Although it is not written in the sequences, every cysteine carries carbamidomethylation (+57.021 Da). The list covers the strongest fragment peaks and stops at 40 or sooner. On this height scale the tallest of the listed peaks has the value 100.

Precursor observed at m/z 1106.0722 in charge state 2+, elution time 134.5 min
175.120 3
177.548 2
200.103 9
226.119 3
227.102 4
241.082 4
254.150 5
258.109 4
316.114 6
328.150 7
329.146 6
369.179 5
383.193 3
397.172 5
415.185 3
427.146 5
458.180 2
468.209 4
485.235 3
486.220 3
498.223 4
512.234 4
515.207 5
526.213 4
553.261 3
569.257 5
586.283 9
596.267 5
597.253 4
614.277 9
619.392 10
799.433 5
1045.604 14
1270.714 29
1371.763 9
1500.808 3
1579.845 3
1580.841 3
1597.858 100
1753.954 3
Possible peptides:
  AQEEGVPETPQPLTDAFLLR | almost certain
Error: +3.6 ppm | Intensity explained: 84% | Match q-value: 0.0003 | Taxon: Rattus norvegicus
Ions assigned: y1 +R 175.120 | y5 619.392 | y9 1045.604 | y11 +PQ 1270.714 | y12 +T 1371.763 | y13 +E 1500.808 | y14 +P 1597.858 | y14²⁺ 799.433 | y16 +GV 1753.954 | b2 +AQ 200.103 | b3 +E 329.146 | b5 +EG 515.207 | b6 +V 614.277 | y14-H2O 1579.845 | y14-NH3 1580.841 | b6-H2O 596.267 | b6-NH3 597.253 | a6 586.283 | int PQ 226.119 | int PE 227.102 | int GVP 254.150 | int QE 258.109 | int EEG 316.114 | int PET 328.150 | int EGVP 383.193 | int EEGV 415.185 | int PETPQ 553.261

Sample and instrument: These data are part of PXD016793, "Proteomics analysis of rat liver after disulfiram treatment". Biological source: Rattus norvegicus. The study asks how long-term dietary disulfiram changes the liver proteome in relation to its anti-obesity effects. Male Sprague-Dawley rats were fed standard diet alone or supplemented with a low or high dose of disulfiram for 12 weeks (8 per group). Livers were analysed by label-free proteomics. Sample details: strain: Sprague-Dawley; material: liver; treatment: disulfiram; dose: 100 mg/kg body weight; medium: standard diet; time: 12 weeks. Proteins were cut into peptides with trypsin. For these measurements the instrument was Q Exactive and fragmentation was done by HCD.